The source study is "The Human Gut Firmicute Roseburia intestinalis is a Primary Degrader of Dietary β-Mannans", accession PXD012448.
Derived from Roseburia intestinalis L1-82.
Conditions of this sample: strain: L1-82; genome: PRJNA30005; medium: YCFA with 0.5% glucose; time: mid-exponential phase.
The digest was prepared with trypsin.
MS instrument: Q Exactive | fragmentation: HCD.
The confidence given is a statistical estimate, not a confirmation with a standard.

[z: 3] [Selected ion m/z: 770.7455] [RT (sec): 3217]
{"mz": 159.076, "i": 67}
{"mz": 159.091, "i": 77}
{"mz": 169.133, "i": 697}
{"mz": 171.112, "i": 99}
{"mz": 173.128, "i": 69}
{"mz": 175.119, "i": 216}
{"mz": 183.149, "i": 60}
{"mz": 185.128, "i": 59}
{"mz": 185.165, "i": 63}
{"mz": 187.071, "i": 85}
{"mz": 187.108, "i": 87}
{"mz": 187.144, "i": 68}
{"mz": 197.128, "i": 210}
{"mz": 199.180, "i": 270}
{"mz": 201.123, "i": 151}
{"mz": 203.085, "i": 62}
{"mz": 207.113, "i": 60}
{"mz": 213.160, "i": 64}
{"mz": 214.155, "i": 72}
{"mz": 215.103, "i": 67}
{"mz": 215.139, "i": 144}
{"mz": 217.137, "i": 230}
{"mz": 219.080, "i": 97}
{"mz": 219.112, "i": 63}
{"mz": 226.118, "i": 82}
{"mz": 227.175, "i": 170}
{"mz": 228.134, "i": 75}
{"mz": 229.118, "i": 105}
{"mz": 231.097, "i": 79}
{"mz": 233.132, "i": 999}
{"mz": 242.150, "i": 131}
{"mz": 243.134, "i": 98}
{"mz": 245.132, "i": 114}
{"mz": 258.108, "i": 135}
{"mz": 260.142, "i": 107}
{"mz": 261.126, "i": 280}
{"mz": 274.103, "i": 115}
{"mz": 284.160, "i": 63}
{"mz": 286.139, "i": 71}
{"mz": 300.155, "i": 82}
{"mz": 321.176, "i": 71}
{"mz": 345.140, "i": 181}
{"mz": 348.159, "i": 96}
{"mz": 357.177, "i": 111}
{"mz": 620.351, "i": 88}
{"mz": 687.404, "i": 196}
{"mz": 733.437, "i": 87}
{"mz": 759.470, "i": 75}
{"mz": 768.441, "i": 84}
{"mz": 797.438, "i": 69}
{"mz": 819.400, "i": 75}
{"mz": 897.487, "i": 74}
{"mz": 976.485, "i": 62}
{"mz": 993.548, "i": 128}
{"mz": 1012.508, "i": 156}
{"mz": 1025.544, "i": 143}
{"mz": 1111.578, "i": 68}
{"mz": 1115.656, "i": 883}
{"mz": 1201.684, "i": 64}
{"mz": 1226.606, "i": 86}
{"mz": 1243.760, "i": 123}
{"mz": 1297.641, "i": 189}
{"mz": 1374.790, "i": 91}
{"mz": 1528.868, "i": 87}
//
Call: M[Oxidation]ISADAIAM[Oxidation]MKPTAIILNFAR, probability 0.80; or M[Oxidation]ISADAIAMM[Oxidation]KPTAIILNFAR, probability 0.10
Species: Roseburia intestinalis; Measured neutral mass: 2309.215 Da
Matched peaks (first sequence): [(175.119, "y1"), (620.351, "y5"), (733.437, "y6"), (1115.656, "y10"), (1243.760, "y11"), (1374.790, "y12"), (1025.544, "y19²⁺"), (261.126, "b2"), (348.159, "b3"), (1528.868, "y14-CH4SO"), (993.548, "y19-CH4SO²⁺"), (197.128, "b2-CH4SO"), (284.160, "b3-CH4SO"), (233.132, "a2"), (258.108, "internal ADA"), (274.103, "internal SAD"), (300.155, "internal DAI"), (345.140, "internal SADA")]